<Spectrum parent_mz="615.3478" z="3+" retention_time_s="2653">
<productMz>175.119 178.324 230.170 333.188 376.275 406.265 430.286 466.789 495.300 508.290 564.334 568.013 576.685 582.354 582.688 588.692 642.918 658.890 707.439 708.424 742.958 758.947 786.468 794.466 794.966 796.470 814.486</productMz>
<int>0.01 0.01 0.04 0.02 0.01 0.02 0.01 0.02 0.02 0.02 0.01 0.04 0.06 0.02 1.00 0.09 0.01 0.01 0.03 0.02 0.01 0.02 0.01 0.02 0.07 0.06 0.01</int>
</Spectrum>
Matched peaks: 175.119 y1 +R, 333.188 y3 +AS, 466.789 y6²⁺ +IK(+229.16)E, 430.286 b2 +(+229.16)-TV, 658.890 y10-H3PO4²⁺, 708.424 y11-H3PO4²⁺, 814.486 b6-H3PO4, 642.918 b8-H3PO4²⁺, 707.439 b9-H3PO4²⁺, 742.958 b10-H3PO4²⁺, 786.468 b11-H3PO4²⁺, 582.688 p-H3PO4³⁺, 230.170 cleaved tag
Leading candidate: (+229.16)-TVTTLS(+79.97)IK(+229.16)EASR
Certainty: weak
Other contenders: (+229.16)-TVT(+79.97)TLSIK(+229.16)EASR, very weak; (+229.16)-TVTT(+79.97)LSIK(+229.16)EASR, very weak
The fragments leave the site open.
From protein: Titin (Ttn, A2ASS6)
Position in protein: 27237-27248
Protein's organism: Mus musculus

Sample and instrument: Organism of origin: Mus musculus. Conditions of this sample: strain: C57BL/6J; material: quadriceps muscle; extract: TiO2 phosphopeptide enrichment (acetyl-lysine flow-through); sex: female; mixed groups: young, aged, aged + Corylin, pooled reference. Digestion protease: trypsin. Instrument: Orbitrap Fusion Lumos.